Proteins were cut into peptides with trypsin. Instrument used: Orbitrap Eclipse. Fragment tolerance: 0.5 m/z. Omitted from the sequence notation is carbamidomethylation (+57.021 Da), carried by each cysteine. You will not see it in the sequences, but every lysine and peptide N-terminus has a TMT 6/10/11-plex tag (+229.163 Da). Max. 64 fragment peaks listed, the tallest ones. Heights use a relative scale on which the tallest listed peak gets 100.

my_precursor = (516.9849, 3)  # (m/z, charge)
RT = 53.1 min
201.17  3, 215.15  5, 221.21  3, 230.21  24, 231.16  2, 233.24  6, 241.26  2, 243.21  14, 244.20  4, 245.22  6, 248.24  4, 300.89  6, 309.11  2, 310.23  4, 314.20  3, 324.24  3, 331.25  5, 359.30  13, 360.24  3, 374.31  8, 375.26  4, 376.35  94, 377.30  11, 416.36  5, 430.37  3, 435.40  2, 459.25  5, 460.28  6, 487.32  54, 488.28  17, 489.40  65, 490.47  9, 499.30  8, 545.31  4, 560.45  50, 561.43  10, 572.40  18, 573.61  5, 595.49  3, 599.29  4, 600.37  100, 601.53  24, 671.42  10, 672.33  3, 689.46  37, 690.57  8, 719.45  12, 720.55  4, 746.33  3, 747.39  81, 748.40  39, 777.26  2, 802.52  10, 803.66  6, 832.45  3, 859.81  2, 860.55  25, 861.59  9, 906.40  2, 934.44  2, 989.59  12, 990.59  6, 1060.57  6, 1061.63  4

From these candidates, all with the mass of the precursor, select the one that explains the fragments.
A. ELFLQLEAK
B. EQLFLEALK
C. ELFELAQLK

B, which is EQLFLEALK.

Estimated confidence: 99%
What each peak is: b3 at 600.37; y1 at 376.35; b4 at 747.39; y2 at 489.40; b2 at 487.32; y3 at 560.45; b4+i at 748.40; y4 at 689.46; b5 at 860.55; b3+i at 601.53; a3 at 572.40; b2+i at 488.28; b1 at 359.30; a4 at 719.45; b6 at 989.59; y1+i at 377.30; y4-H2O at 671.42; y5 at 802.52; y3+i at 561.43; b5+i at 861.59; y2+i at 490.47; y4+i at 690.57; b4(2+) at 374.31; b6+i at 990.59; y2(2+) at 245.22; y5+i at 803.66; b7 at 1060.57; a2 at 459.25; a1 at 331.25; b7+i at 1061.63; b1+i at 360.24; y4-H2O+i at 672.33